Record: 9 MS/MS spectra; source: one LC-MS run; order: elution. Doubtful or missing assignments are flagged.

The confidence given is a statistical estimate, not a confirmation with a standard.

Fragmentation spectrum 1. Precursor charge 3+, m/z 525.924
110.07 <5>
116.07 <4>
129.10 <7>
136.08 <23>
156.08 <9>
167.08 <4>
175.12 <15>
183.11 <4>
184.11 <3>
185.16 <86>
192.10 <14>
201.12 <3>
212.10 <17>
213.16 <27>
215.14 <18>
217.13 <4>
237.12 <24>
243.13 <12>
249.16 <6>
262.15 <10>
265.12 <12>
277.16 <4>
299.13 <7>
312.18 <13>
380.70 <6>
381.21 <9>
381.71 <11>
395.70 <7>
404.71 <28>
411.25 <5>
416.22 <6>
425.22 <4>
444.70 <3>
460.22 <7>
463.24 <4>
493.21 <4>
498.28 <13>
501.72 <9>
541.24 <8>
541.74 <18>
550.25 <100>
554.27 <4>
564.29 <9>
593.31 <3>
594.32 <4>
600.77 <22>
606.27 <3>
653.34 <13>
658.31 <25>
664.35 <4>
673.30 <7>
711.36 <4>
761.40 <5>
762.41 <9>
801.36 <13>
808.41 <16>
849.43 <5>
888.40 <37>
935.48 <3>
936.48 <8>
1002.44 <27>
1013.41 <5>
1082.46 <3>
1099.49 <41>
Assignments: y1 = 175.12, y2 = 312.18, y3 = 411.25, y4 = 498.28, y5 = 658.31, y6 = 801.36, y7 = 888.40, y7++ = 444.70, y8 = 1002.44, y8++ = 501.72, y9 = 1099.49, y9++ = 550.25, y10++ = 600.77, b2 = 213.16, y8-NH3++ = 493.21, y9-NH3 = 1082.46, y9-H2O++ = 541.24, y9-NH3++ = 541.74, y11-H2O++ = 673.30, a2 = 185.16, internal PN-CO = 184.11, internal PN = 212.10, internal YT-CO = 237.12, internal IY-CO = 249.16, internal YT = 265.12, internal IY = 277.16, internal PNS = 299.13, Imm-H = 110.07, Imm-Y = 136.08
Peptide matches:
1. VIYTPNSE(me)C(cam)SVHR (confidence 0.90)
Calculated monoisotopic mass: 1574.7511 Da
Bonds covered: 11 of 12
Order not shown by the fragments: V1-I2

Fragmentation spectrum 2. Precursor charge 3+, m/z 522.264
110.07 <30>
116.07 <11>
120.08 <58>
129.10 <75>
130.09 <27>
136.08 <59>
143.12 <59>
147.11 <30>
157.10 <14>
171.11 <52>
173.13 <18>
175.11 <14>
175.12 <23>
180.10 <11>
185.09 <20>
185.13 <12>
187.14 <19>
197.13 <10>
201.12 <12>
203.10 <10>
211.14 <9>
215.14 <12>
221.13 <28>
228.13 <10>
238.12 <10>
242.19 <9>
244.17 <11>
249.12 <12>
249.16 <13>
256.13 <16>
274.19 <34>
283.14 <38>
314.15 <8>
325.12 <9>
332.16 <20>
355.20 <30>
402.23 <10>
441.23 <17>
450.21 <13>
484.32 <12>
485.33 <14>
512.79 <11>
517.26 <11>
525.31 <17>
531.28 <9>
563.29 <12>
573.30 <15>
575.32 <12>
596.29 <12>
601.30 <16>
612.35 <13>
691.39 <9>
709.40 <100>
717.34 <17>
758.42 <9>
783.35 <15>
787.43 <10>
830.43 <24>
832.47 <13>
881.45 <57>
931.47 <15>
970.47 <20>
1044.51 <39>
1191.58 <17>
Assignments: y1 = 147.11, y4 = 525.31, y5 = 612.35, y6 = 709.40, y6++ = 355.20, y8 = 881.45, y8++ = 441.23, y9 = 1044.51, y10 = 1191.58, y10++ = 596.29, b2 = 171.11, y1-H2O = 129.10, y1-NH3 = 130.09, y2-H2O = 242.19, y6-H2O = 691.39, a2 = 143.12, a3 = 244.17, internal PS-CO = 157.10, internal TT-CO = 175.11, internal PS = 185.09, internal TT = 203.10, internal TF-CO = 221.13, internal TF = 249.12, internal PSHQ = 450.21, internal PSHQL = 563.29, Imm-H = 110.07, Imm-F = 120.08, Imm-Y = 136.08
Peptide matches:
1. VATTFYGDPSHQLK isolated at M+1 (confidence 0.99)
Calculated monoisotopic mass: 1562.7729 Da
Bonds covered: 8 of 13
Protein's organism: Prevotella intermedia
Order not shown by the fragments: V1-A2, G7-D8, H11-L13

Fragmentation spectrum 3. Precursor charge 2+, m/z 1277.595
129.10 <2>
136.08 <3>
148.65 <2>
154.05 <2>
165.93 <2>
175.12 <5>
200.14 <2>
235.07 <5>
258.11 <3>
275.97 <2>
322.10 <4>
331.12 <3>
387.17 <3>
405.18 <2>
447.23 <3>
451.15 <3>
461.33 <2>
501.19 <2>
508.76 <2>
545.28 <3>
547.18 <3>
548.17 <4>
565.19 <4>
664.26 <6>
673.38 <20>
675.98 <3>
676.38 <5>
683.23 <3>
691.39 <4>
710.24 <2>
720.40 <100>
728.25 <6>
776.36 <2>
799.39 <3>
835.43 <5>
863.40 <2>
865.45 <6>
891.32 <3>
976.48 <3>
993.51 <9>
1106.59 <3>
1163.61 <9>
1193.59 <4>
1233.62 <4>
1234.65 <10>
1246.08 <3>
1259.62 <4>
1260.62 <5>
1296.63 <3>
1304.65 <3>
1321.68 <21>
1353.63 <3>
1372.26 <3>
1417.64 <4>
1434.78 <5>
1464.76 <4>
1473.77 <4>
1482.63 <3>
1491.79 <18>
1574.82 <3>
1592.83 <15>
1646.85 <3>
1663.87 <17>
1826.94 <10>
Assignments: y5 = 691.39, y7 = 865.45, y8 = 993.51, y9 = 1106.59, y10 = 1163.61, y11 = 1234.65, y12 = 1321.68, y13 = 1434.78, y14 = 1491.79, y15 = 1592.83, y16 = 1663.87, y17 = 1826.94, b2 = 235.07, b3 = 322.10, b4 = 451.15, b5 = 565.19, b6 = 728.25, b7 = 891.32, y1-H2O = 129.10, y5-H2O = 673.38, y8-NH3 = 976.48, y12-NH3 = 1304.65, y14-H2O = 1473.77, y15-H2O = 1574.82, y16-NH3 = 1646.85, b3-CH4SO = 258.11, b5-CH4SO = 501.19, b5-H2O = 547.18, b5-NH3 = 548.17, b6-CH4SO = 664.26, b6-H2O = 710.24, internal SEN = 331.12, internal SW(ox)RV = 545.28, Imm-Y = 136.08
Peptide matches:
1. SM(ox)SENYYATGLSAGIQSSW(ox)RVSK (confidence 0.35)
2. SM(ox)SENYYATGISAGIQSSW(ox)RVSK (confidence 0.35)
Leucine and isoleucine cannot be told apart here.

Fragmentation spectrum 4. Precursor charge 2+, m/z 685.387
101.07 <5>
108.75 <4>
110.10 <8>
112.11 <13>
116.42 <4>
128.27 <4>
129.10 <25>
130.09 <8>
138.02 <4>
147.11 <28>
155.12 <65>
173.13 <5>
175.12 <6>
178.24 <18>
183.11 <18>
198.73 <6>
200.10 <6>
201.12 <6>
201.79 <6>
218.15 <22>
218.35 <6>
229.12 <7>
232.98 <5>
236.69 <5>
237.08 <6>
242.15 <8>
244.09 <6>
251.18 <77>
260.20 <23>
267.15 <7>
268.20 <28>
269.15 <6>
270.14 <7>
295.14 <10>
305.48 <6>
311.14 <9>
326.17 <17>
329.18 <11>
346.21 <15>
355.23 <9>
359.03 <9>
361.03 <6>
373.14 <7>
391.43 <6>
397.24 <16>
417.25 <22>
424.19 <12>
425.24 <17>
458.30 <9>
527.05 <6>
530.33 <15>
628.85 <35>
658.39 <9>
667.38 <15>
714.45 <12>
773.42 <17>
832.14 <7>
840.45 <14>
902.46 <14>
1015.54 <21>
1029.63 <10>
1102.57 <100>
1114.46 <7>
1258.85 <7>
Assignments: y1 = 147.11, y2 = 218.15, y3 = 346.21, y4 = 417.25, y5 = 530.33, y6 = 658.39, y7 = 773.42, y8 = 902.46, y9 = 1015.54, y10 = 1102.57, b2 = 268.20, b3 = 355.23, b7 = 840.45, y1-H2O = 129.10, y1-NH3 = 130.09, y2-NH3 = 201.12, y3-NH3 = 329.18, b2-NH3 = 251.18, a1 = 112.11, internal AQ = 200.10, internal QL = 242.15, internal DQ = 244.09, internal EDQ = 373.14, Imm-Q = 101.07
Peptide matches:
1. (+26)-IKSLEDQLAQAK (confidence 0.40)

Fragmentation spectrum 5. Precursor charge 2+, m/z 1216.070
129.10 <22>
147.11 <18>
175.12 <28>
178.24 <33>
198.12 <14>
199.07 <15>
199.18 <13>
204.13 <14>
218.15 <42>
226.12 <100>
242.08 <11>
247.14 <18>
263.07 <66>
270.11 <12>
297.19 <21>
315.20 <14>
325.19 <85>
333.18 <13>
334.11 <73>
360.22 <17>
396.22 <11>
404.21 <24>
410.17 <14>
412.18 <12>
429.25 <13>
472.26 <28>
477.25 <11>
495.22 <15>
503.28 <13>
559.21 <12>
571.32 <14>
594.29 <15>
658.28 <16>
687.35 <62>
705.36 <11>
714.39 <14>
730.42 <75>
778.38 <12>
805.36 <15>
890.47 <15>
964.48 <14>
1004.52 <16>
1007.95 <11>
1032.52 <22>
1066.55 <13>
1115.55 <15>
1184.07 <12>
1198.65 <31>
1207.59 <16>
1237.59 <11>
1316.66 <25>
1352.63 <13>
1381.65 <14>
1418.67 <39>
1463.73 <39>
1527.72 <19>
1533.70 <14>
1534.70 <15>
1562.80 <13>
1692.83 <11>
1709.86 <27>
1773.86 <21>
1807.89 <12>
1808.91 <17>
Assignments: y1 = 147.11, y2 = 218.15, y3 = 333.18, y4 = 404.21, y5 = 503.28, y13 = 1527.72, y15 = 1773.86, b2 = 263.07, b3 = 334.11, b5 = 559.21, b6 = 658.28, b7 = 805.36, y1-H2O = 129.10, b2-CH4SO = 199.07, b3-CH4SO = 270.11, b5-CH4SO = 495.22, b6-CH4SO = 594.29, internal PQV = 325.19, internal APQV = 396.22, internal DAPQ = 412.18, internal PQVF = 472.26, internal PQVFV = 571.32
Peptide matches:
1. M(ox)DAPQVFVFTM(diox)QNGKWVADAK (confidence 0.80)
2. M(ox)DAPQVFVFTMQNGKW(diox)VADAK (confidence 0.10)
The doubt is over which residue is modified.

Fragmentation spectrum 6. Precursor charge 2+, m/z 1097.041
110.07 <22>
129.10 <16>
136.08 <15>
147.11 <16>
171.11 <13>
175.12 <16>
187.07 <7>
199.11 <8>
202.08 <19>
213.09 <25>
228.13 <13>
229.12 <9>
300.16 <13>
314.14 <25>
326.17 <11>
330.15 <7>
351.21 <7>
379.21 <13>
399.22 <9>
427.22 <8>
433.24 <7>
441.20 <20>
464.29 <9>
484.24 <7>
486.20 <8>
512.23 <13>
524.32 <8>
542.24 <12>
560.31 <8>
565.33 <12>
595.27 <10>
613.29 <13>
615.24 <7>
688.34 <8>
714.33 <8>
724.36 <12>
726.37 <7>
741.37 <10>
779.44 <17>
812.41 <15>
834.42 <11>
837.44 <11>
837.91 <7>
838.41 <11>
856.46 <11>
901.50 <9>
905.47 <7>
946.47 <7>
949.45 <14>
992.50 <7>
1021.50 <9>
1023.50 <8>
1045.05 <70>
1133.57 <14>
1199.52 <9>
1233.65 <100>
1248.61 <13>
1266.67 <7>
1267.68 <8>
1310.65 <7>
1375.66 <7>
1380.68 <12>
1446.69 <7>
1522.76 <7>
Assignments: y1 = 147.11, y11 = 1380.68, y12++ = 726.37, y13 = 1522.76, b4 = 379.21, b7 = 741.37, b8 = 812.41, b18++ = 1023.50, y1-H2O = 129.10, y8-H2O = 992.50, b7-NH3 = 724.36, a4 = 351.21, Imm-H = 110.07, Imm-Y = 136.08
Peptide matches:
1. GAIHYQAAPC(cam)IDEYLETLK isolated at M+1 (confidence 0.75)

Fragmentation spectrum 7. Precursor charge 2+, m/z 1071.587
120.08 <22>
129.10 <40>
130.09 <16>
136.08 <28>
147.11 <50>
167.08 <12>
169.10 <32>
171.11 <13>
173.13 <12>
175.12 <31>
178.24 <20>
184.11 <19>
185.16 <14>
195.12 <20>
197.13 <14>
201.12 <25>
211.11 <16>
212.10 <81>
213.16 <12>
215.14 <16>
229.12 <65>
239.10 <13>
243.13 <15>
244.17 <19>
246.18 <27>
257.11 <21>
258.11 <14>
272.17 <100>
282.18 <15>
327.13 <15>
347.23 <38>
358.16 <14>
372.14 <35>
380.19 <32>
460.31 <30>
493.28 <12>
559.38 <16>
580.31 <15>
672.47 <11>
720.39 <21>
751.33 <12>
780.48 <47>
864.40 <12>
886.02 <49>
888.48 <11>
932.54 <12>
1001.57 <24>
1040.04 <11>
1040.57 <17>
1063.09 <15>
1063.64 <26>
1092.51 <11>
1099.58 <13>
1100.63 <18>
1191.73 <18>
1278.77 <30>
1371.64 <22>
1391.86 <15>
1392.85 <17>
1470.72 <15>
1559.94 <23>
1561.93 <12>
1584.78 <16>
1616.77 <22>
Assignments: y1 = 147.11, y2 = 246.18, y3 = 347.23, y4 = 460.31, y5 = 559.38, y6 = 672.47, y9 = 1063.64, y10 = 1191.73, y11 = 1278.77, y12 = 1391.86, y14 = 1559.94, y14++ = 780.48, y16++ = 886.02, b2 = 257.11, b3 = 372.14, b7 = 751.33, b12 = 1371.64, b13 = 1470.72, y1-H2O = 129.10, y1-NH3 = 130.09, b2-H2O = 239.10, a2 = 229.12, parent-NH3++ = 1063.09, internal PA = 169.10, internal LS-CO = 173.13, internal PN-CO = 184.11, internal VL-CO = 185.16, internal LT-H2O = 197.13, internal LS = 201.12, internal PN = 212.10, internal VL = 213.16, internal LT = 215.14, internal PAL = 282.18, internal DPN = 327.13, internal PNPA = 380.19, internal PNPAL = 493.28, internal PNPALS = 580.31, Imm-Y = 136.08, y12 isotope = 1392.85
Peptide matches:
1. (ac)-DVDPNPALSKYEVLVLTVK (confidence 0.80)

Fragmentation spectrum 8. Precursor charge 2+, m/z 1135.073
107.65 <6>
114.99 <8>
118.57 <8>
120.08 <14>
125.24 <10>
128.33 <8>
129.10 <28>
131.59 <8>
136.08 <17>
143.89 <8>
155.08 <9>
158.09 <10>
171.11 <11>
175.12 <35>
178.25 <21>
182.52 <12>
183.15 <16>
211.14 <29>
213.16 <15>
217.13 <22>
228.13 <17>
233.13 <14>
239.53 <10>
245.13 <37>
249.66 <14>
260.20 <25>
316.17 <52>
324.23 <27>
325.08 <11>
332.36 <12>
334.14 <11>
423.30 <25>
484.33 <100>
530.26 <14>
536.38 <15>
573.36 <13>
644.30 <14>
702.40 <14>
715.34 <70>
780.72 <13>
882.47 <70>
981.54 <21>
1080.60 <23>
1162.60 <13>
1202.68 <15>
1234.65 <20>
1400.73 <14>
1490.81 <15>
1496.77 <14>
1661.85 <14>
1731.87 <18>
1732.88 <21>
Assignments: y1 = 175.12, y4 = 484.33, y8 = 882.47, y9 = 981.54, y10 = 1080.60, b2 = 245.13, b3 = 316.17, b5 = 530.26, b6 = 644.30, b7 = 715.34, y1-NH3 = 158.09, a2 = 217.13, internal GP = 155.08, internal AV = 171.11, internal PL-CO = 183.15, internal PL = 211.14, internal LV = 213.16, Imm-F = 120.08
Peptide matches:
1. (+26)-AFAVDNAIDM(ox)VVVGPEDPLVR (confidence 0.90)
Calculated monoisotopic mass: 2268.1460 Da
Bonds covered: 10 of 20
Protein's organism: Prevotella intermedia
Order not shown by the fragments: A1-F2, V4-D5, I8-V11, G14-D17, P18-V20

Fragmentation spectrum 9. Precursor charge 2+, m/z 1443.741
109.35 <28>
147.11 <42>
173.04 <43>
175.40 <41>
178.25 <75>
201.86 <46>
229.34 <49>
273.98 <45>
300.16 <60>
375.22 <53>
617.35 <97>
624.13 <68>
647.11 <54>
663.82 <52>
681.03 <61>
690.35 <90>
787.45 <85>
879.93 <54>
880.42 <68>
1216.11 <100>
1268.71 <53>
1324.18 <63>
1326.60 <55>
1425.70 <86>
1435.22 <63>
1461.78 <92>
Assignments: y1 = 147.11, y3 = 375.22, y5 = 617.35, y7 = 787.45, y13 = 1461.78, y22++ = 1216.11, b7 = 690.35, b13++ = 663.82, b14 = 1425.70, b17++ = 879.93, parent-NH3++ = 1435.22, internal LEG = 300.16
Peptide matches:
1. (+26)-TLGGTPHLDGSYTVFGEVLEGLEIVEK (confidence 0.30)

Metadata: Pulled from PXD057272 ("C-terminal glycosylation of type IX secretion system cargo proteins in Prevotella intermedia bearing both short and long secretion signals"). Source species: Prevotella intermedia ATCC 25611 = DSM 20706. Sample details: strain: ATCC 25611; medium: brain-heart infusion and tryptic soy broth with hemin, vitamin K and cysteine; time: 24 h growth. The protease here was trypsin. MS instrument: Orbitrap Fusion Lumos.